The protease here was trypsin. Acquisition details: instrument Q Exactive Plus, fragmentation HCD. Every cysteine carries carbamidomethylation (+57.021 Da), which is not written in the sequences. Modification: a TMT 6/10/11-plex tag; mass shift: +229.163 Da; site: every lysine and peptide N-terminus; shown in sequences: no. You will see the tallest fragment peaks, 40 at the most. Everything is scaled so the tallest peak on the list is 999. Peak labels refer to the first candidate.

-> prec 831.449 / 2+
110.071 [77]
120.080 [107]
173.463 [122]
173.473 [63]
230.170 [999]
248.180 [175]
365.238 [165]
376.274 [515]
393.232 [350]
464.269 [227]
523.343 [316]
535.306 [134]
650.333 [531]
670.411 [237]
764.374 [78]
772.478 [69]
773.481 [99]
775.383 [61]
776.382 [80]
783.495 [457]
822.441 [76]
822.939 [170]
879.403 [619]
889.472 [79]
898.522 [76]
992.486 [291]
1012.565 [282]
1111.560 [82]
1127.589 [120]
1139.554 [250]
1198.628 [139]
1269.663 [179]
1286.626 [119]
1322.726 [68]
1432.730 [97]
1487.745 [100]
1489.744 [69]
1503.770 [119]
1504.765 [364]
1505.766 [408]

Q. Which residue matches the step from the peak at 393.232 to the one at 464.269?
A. Observed 71.037, residue mass 71.037, matched to alanine (A).

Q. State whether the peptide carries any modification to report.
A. None to report.

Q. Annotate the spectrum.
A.
376.274	y(1)
523.343	y(2)
670.411	y(3)
783.495	y(4)
898.522	y(5)
1012.565	y(6)
1127.589	y(7)
1198.628	y(8)
1269.663	y(9)
393.232	b(1)
464.269	b(2)
535.306	b(3)
650.333	b(4)
764.374	b(5)
879.403	b(6)
992.486	b(7)
1139.554	b(8)
1286.626	b(9)
365.238	a(1)
1111.560	a(8)
822.441	precursor-H2O++
822.939	precursor-NH3++
120.080	immonium F
230.170	cleaved tag

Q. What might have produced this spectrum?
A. YAADNDLFFK
How sure: 0.99

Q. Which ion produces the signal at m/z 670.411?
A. mz=670.411; ion=y(3); description=the last 3 residues (FFK), charge 1+

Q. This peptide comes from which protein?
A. Peroxidase (CTHT_0054130, G0SBM7, Chaetomium thermophilum), residues 316 to 325.

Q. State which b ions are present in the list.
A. b1, b2, b3, b4, b5, b6, b7, b8 and b9.

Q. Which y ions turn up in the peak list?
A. y1, y2, y3, y4, y5, y6, y7, y8 and y9.